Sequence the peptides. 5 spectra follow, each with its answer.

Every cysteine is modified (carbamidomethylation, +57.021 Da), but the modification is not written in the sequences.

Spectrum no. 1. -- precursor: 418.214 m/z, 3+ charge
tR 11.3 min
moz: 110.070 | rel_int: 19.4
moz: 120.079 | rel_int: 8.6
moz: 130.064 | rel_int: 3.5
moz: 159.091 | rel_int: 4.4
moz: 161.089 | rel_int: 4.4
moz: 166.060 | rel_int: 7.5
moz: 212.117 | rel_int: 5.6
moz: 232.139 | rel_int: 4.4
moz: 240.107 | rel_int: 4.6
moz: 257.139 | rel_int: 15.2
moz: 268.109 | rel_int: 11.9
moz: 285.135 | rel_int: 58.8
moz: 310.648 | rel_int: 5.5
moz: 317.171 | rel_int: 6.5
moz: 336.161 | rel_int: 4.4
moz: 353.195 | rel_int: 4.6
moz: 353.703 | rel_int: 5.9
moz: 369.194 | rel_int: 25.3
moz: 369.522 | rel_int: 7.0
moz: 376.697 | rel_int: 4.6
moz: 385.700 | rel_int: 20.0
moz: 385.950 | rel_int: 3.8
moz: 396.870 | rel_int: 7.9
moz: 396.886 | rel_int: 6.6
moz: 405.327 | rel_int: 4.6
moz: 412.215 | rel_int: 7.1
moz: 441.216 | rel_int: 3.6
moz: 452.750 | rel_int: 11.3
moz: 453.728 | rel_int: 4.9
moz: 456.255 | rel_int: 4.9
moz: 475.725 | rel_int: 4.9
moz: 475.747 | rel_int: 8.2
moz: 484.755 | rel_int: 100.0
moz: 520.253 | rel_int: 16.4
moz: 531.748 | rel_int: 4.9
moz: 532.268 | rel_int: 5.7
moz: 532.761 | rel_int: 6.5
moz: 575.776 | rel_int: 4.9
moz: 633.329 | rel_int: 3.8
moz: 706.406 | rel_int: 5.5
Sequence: FHPTHLTM(+15.99)PR
Posterior probability: 0.90
Theoretical neutral mass: 1251.6183 Da
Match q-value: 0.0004
Interpreted peaks: 520.25 -> y4, 633.33 -> y5, 317.17 -> y5^2+, 385.70 -> y6^2+, 484.76 -> y8^2+, 285.14 -> b2, 310.65 -> b5^2+, 456.26 -> y4-64, 353.70 -> y6-64^2+, 376.70 -> y6-18^2+, 452.75 -> y8-64^2+, 475.75 -> y8-18^2+, 257.14 -> a2, 412.22 -> parent-18^3+, 110.07 -> immonium H, 120.08 -> immonium F

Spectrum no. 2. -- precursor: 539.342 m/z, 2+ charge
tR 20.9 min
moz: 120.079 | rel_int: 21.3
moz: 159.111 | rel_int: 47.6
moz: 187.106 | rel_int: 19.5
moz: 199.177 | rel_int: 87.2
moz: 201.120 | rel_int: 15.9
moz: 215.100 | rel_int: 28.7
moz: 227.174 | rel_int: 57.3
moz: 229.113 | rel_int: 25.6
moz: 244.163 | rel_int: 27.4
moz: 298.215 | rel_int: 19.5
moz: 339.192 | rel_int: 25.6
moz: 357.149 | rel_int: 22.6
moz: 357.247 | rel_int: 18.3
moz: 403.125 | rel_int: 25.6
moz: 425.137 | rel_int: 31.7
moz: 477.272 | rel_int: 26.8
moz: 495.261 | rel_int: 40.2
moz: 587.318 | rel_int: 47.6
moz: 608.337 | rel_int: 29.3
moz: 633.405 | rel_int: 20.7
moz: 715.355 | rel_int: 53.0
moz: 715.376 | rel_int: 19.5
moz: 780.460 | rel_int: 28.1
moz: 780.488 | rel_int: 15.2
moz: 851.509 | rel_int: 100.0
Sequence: ILAFYLLPK
Posterior probability: 0.99
Theoretical neutral mass: 1076.6634 Da
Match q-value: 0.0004
Interpreted peaks: 244.16 -> y2, 357.25 -> y3, 633.41 -> y5, 780.46 -> y6, 851.51 -> y7, 227.17 -> b2, 298.22 -> b3, 608.34 -> b5, 199.18 -> a2, 495.26 -> internal LAFY, 120.08 -> immonium F

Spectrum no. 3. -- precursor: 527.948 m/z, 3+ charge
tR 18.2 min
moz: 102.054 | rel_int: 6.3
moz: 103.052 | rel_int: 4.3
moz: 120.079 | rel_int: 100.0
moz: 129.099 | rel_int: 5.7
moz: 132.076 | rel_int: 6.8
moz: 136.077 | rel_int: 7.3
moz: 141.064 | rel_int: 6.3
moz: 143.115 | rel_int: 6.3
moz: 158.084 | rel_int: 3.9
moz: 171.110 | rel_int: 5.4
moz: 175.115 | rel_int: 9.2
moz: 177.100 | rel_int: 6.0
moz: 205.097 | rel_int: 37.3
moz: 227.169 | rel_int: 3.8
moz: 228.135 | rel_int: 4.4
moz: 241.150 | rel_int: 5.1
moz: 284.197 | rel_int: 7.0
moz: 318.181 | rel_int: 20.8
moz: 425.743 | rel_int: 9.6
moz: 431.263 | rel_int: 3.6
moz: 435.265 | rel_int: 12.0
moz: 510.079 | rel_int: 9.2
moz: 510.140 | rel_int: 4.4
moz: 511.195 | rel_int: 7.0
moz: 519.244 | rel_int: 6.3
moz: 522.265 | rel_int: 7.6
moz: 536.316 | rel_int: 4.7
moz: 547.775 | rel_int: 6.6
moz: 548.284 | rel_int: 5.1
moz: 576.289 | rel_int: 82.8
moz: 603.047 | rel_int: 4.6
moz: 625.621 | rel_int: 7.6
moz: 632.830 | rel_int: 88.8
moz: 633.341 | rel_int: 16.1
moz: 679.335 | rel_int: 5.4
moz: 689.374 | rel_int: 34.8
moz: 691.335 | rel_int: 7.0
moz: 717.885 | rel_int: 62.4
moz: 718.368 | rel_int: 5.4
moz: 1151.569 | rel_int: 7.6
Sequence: FGLLGEDGEKTFLR
Posterior probability: 0.99
Theoretical neutral mass: 1580.8199 Da
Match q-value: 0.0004
Interpreted peaks: 435.27 -> y3, 536.32 -> y4, 425.74 -> y7^2+, 547.78 -> y9^2+, 1151.57 -> y10, 576.29 -> y10^2+, 632.83 -> y11^2+, 689.37 -> y12^2+, 717.89 -> y13^2+, 205.10 -> b2, 318.18 -> b3, 431.26 -> b4, 177.10 -> a2, 522.27 -> parent-17^3+, 284.20 -> internal GLL, 102.05 -> immonium E, 120.08 -> immonium F

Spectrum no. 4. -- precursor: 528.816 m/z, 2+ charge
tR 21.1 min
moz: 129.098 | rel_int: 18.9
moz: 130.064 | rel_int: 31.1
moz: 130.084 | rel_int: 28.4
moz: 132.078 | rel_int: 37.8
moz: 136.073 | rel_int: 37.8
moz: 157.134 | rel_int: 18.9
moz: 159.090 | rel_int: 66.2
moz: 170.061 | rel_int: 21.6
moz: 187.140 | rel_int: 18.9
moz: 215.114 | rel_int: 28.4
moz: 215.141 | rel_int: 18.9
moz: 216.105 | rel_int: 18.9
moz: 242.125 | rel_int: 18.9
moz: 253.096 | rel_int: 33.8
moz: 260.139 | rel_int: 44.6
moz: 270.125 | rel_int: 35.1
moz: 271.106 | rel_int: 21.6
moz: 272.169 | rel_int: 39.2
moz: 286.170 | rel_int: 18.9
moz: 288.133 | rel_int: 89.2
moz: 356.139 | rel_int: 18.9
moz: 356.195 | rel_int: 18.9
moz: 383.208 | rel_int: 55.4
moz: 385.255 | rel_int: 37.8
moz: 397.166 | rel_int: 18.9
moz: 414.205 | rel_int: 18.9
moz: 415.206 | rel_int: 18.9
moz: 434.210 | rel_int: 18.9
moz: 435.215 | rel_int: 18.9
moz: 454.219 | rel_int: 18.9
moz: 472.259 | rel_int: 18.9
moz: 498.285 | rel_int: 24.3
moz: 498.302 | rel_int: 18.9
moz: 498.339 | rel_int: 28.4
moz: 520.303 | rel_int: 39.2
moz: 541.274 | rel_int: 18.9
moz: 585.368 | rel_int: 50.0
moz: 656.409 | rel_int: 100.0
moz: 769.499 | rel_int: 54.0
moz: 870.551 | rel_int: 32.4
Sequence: WTIASLIPR
Posterior probability: 0.99
Theoretical neutral mass: 1055.6128 Da
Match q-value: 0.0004
Interpreted peaks: 272.17 -> y2, 385.26 -> y3, 498.34 -> y4, 585.37 -> y5, 656.41 -> y6, 769.50 -> y7, 870.55 -> y8, 288.13 -> b2, 472.26 -> b4, 270.13 -> b2-18, 383.21 -> b3-18, 541.27 -> b5-18, 260.14 -> a2, 520.30 -> parent-17^2+, 159.09 -> immonium W

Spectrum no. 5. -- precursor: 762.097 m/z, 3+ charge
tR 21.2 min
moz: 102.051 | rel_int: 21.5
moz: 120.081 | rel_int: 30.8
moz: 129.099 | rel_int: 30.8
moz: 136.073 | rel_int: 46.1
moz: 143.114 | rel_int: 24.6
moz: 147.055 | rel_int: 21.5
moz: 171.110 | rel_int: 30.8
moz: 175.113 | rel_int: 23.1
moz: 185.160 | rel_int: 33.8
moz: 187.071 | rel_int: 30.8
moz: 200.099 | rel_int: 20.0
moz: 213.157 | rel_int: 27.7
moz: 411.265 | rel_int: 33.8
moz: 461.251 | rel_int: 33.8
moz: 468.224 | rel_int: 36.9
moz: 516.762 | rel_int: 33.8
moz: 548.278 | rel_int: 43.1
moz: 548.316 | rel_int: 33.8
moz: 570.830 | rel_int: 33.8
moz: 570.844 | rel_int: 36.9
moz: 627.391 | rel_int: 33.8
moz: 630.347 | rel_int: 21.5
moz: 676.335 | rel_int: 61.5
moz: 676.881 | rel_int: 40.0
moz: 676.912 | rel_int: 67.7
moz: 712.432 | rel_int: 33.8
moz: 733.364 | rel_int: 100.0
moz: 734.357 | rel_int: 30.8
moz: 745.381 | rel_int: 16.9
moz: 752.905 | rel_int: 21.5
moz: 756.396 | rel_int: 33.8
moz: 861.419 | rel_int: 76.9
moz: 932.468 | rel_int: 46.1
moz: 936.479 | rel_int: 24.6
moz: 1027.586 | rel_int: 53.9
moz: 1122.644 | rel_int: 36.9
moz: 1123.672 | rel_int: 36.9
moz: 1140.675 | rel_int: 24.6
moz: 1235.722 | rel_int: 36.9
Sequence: VLSSLQTIQGLLVAQGGASSQAR
Posterior probability: 0.90
Theoretical neutral mass: 2283.2547 Da
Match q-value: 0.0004
Interpreted peaks: 461.25 -> y4, 548.28 -> y5, 676.34 -> y7, 733.36 -> y8, 861.42 -> y9, 932.47 -> y10, 213.16 -> b2, 1027.59 -> b10, 1140.68 -> b11, 1122.64 -> b11-18, 1235.72 -> b12-18

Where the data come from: Protease used: trypsin. The fragments were produced by HCD.